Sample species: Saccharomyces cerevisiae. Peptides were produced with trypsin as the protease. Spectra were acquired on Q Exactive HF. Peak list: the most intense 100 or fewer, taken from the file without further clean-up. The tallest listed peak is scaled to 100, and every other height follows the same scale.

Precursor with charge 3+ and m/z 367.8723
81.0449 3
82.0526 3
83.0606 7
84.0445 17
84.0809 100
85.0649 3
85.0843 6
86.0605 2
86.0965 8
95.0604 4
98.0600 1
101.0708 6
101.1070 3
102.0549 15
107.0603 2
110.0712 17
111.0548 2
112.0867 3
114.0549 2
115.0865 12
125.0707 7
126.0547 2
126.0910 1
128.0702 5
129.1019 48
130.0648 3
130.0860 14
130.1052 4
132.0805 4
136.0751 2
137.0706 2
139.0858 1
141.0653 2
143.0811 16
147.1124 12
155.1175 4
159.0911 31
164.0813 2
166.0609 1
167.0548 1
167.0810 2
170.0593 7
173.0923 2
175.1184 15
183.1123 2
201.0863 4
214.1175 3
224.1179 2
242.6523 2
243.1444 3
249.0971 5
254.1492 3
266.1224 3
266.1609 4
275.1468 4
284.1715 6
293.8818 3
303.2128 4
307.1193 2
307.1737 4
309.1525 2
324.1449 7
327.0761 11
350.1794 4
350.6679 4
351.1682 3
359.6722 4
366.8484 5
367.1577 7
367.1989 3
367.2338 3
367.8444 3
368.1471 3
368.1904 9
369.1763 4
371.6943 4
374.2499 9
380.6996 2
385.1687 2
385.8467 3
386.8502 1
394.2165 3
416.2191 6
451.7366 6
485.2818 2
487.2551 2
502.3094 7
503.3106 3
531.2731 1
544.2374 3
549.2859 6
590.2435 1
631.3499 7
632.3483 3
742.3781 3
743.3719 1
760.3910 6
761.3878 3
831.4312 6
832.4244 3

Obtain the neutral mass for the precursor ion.
Subtract 1.00728 from the m/z and multiply the result by 3: 1100.595 Da.

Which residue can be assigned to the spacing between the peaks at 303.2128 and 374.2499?
A residue mass of 71.0371, that of alanine (A), matches the observed gap of 71.0371.

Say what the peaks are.
84.04 = imm. E-H2O, 84.08 = imm. K-NH3, 85.08 = imm. K-NH3 iso1, 101.07 = imm. Q, 101.11 = a1+, 102.05 = imm. E, 112.09 = imm. R-NH3, 175.12 = y1+, 183.11 = b2-NH3+, 243.14 = y4-NH3++, 254.15 = b3-NH3+, 303.21 = y2+, 307.17 = y5-H2O++, 371.69 = y6-H2O++, 374.25 = y3+, 380.70 = y6++, 416.22 = y7++, 451.74 = y8++, 485.28 = y4-NH3+, 487.26 = y9++, 502.31 = y4+, 503.31 = y4+ iso1, 631.35 = y5+, 632.35 = y5+ iso1, 742.38 = y6-H2O+, 743.37 = y6-NH3+, 760.39 = y6+, 761.39 = y6+ iso1, 831.43 = y7+

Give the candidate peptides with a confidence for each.
KAAAEEQAKR (prob. 99%)

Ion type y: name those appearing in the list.
y1, y2, y3, y4, y5, y6, y7, y8 and y9.

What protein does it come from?
Protein SSD1 (SSD1, P24276), residues 172 to 181.